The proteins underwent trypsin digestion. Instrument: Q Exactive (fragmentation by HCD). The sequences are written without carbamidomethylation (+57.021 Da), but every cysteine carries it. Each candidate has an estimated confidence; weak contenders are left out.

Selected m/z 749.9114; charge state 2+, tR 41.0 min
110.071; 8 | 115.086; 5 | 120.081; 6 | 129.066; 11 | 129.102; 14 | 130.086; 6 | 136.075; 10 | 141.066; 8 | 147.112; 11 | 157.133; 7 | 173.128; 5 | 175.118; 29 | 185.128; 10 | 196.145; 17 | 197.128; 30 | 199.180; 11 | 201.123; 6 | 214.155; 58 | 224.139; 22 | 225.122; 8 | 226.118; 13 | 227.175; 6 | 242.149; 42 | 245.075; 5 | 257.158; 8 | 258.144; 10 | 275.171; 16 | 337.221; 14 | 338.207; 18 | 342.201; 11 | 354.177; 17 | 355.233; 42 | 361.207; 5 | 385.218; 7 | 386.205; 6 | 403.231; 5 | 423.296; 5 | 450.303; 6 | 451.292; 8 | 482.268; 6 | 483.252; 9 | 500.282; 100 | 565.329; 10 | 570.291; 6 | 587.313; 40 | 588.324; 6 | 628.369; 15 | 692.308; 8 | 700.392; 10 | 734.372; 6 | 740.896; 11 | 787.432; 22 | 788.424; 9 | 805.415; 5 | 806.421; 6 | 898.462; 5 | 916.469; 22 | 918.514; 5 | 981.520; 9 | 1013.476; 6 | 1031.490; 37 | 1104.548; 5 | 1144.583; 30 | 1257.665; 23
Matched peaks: [(147.112, "y(1)"), (275.171, "y(2)"), (403.231, "y(3)"), (500.282, "y(4)"), (587.313, "y(5)"), (700.392, "y(6)"), (787.432, "y(7)"), (916.469, "y(8)"), (1031.490, "y(9)"), (1144.583, "y(10)"), (1257.665, "y(11)"), (242.149, "b(2)"), (355.233, "b(3)"), (129.102, "y(1)-H2O"), (130.086, "y(1)-NH3"), (257.158, "y(2)-H2O"), (258.144, "y(2)-NH3"), (385.218, "y(3)-H2O"), (386.205, "y(3)-NH3"), (482.268, "y(4)-H2O"), (483.252, "y(4)-NH3"), (570.291, "y(5)-NH3"), (898.462, "y(8)-H2O"), (224.139, "b(2)-H2O"), (225.122, "b(2)-NH3"), (337.221, "b(3)-H2O"), (338.207, "b(3)-NH3"), (450.303, "b(4)-H2O"), (451.292, "b(4)-NH3"), (565.329, "b(5)-H2O"), (981.520, "b(9)-H2O"), (214.155, "a(2)"), (740.896, "precursor-H2O^2+"), (173.128, "internal-SL-CO"), (199.180, "internal-LL-CO"), (201.123, "internal-SL"), (226.118, "internal-PQ"), (227.175, "internal-LL"), (245.075, "internal-DE"), (342.201, "internal-LLD"), (354.177, "internal-PQQ")]
Possible peptides:
  QLLLDESLSPQQK (almost certain, 99%)
Calculated monoisotopic mass: 1497.8039 Da
Matched intensity: 76%
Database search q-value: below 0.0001
Stretches of unproven order: Q1-L2